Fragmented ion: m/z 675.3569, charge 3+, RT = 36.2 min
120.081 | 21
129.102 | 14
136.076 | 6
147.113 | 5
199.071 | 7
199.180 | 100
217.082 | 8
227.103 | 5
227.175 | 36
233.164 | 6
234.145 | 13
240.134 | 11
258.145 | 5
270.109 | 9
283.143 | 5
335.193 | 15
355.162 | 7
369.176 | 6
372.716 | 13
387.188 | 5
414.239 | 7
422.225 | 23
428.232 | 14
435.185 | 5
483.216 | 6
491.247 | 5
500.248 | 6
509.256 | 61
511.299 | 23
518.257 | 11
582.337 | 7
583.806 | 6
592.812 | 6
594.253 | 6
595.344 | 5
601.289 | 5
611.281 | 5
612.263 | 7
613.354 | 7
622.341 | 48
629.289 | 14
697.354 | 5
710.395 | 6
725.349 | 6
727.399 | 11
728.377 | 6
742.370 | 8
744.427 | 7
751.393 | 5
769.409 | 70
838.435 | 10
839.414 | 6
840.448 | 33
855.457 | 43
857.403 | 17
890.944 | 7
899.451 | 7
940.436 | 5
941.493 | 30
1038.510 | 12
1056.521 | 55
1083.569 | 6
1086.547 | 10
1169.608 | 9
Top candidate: LIEKENQIDTAFLSSTSK (secure)
Mods: none
Neutral mass: 2023.049 Da
Interpreted peaks: 120.081 [immonium F]; 129.102 [y1-18]; 147.113 [y1]; 199.071 [int. DT-18]; 199.180 [a2]; 217.082 [int. DT]; 227.175 [b2]; 234.145 [y2]; 240.134 [int. EK-18]; 258.145 [int. EK]; 335.193 [y3]; 369.176 [int. EKE-18]; 387.188 [int. EKE]; 422.225 [y4]; 428.232 [b7(2+)]; 435.185 [int. DTAF]; 491.247 [y5-18]; 500.248 [int. KENQ]; 509.256 [y5]; 583.806 [b10-18(2+)]; 592.812 [b10(2+)]; 595.344 [b5-18]; 613.354 [b5]; 622.341 [y6]; 697.354 [y13-18(2+)]; 727.399 [b6]; 751.393 [y7-18]; 769.409 [y7]; 838.435 [b7-17]; 840.448 [y8]; 855.457 [b7]; 899.451 [y16(2+)]; 941.493 [y9]; 1038.510 [y10-18]; 1056.521 [y10]; 1083.569 [b9]; 1169.608 [y11]

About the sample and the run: Sample details: run type: standard. Fragmentation mode: HCD. Source: synthetic peptides.